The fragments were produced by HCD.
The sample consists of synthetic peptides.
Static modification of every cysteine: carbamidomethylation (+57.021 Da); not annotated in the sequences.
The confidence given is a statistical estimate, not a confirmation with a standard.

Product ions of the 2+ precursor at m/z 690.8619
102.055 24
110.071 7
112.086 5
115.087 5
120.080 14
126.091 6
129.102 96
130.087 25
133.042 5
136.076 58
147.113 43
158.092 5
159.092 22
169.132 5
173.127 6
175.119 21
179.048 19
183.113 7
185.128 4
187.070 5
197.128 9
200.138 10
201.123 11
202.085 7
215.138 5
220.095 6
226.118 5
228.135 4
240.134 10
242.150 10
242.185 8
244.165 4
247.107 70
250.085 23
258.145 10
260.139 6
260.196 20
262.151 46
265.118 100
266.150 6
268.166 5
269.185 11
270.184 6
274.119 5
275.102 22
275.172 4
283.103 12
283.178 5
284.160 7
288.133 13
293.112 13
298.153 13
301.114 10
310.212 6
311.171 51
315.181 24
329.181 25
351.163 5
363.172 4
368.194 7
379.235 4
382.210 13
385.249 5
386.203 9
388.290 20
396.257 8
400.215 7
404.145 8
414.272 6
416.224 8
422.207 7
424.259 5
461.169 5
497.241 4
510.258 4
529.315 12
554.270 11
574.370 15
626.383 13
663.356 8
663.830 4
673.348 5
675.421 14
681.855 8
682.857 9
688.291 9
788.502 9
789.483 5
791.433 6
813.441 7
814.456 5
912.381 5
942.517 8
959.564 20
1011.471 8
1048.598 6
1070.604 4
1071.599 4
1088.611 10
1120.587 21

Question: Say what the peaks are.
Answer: [(147.113, "y(1)"), (260.196, "y(2)"), (388.290, "y(3)"), (574.370, "y(4)"), (675.421, "y(5)"), (788.502, "y(6)"), (959.564, "y(8)"), (1088.611, "y(9)"), (293.112, "b(2)"), (129.102, "y(1)-H2O"), (130.087, "y(1)-NH3"), (242.185, "y(2)-H2O"), (1070.604, "y(9)-H2O"), (275.102, "b(2)-H2O"), (404.145, "b(3)-H2O"), (461.169, "b(4)-H2O"), (688.291, "b(6)-H2O"), (102.055, "a(1)"), (265.118, "a(2)"), (681.855, "precursor-H2O²⁺"), (283.103, "int EGN-H2O"), (301.114, "int EGN"), (311.171, "int NLT-H2O"), (329.181, "int NLT"), (386.203, "int GNLT"), (529.315, "int LTWK"), (136.076, "Imm-Y"), (159.092, "Imm-W"), (1071.599, "y(9)-H2O iso1")]

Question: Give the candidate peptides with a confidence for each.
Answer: EYEGNLTWKIK
Certainty: confident, 99%

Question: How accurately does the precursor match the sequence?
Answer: The m/z calculates to 690.8615, so the error is +0.5 ppm.

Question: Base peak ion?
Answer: The peak at m/z 265.118 is assigned to a(2), which represents the first 2 residues (EY), charge 1+, minus CO.

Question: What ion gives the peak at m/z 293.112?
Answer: m/z 293.112 is identified as b(2), representing the first 2 residues (EY), charge 1+.